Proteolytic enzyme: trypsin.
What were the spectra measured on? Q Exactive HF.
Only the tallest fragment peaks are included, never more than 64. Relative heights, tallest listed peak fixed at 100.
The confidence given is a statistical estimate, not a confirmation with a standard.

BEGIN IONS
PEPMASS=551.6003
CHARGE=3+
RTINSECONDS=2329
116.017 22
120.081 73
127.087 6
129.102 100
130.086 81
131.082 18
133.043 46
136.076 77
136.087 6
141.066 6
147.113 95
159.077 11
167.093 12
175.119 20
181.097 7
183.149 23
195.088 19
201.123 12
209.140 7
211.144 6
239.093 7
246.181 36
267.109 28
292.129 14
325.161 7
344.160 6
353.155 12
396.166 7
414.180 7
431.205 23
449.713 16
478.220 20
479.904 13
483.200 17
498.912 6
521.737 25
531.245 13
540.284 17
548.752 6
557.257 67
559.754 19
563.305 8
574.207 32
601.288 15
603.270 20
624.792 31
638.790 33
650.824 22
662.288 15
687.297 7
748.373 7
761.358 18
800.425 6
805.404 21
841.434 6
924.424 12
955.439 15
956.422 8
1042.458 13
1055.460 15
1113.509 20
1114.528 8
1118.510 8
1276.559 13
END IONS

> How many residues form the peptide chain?
14 residues long.

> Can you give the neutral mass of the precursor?
1651.779 Da, the result of (m/z minus 1.00728) times 3.

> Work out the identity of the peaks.
120.081 Imm-F, 129.102 y1-H2O, 130.086 y1-NH3, 131.082 a2, 136.076 Imm-Y, 141.066 b2-H2O, 147.113 y1, 159.077 b2, 167.093 GH-CO internal, 195.088 GH internal, 246.181 y2, 325.161 a4, 353.155 b4, 479.904 y11+++, 498.912 y12+++, 540.284 y4, 548.752 b10-NH3++, 557.257 b10++, 601.288 y9++, 638.790 b11++, 650.824 y10++, 1113.509 b10, 1276.559 b11

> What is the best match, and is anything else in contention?
ASGHVDRFQDYMVK
Conf.: 99%
Probable co-eluting peptide: HEFC[+57.0215]LC[+57.0215]GGQSETVK (3+), giving 267.109 b2, 414.180 b3, 563.305 y5, 574.207 b4, 805.404 y8